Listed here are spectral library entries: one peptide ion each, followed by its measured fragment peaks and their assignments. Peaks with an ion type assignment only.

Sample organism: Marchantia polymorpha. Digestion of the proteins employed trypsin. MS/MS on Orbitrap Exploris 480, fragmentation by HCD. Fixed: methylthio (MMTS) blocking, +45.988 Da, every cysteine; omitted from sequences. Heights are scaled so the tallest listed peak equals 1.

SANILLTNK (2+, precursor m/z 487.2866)
131.081|1.000 [a2] 588.370|0.646 [y5] 159.076|0.587 [b2] 362.203|0.484 [y3]
475.286|0.444 [y4] 200.139|0.370 [internal NI-CO] 129.102|0.367 [y1-H2O] 273.119|0.350 [b3]
261.156|0.278 [y2] 815.497|0.264 [y7] 147.113|0.188 [y1] 701.454|0.181 [y6]
228.134|0.159 [internal NI] 341.218|0.133 [internal NIL] 227.175|0.114 [internal IL] 386.202|0.099 [b4]
358.208|0.092 [a4] 186.087|0.088 [internal AN] 199.180|0.087 [internal IL-CO] 130.086|0.084 [y1-NH3]
798.471|0.083 [y7-NH3]
Conf.: secure, 99%

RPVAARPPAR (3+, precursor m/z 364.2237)
467.782|1.000 [y9++] 440.261|0.719 [y4] 358.549|0.584 [p-NH3+++] 175.119|0.475 [y1]
326.205|0.394 [b6++] 343.207|0.256 [y3] 220.634|0.199 [y4++] 495.301|0.199 [b5]
157.108|0.195 [y1-H2O] 424.266|0.175 [b4] 721.409|0.149 [y7-NH3] 459.273|0.143 [y9-NH3++]
169.133|0.140 [internal PV-CO] 246.155|0.138 [y2] 458.776|0.126 [b9++] 353.229|0.118 [b3]
317.692|0.117 [b6-NH3++] 634.376|0.116 [b6-NH3] 419.256|0.115 [y8++] 467.308|0.110 [a5]
197.128|0.109 [internal PV] 423.234|0.106 [y4-NH3]
Conf.: secure, 99%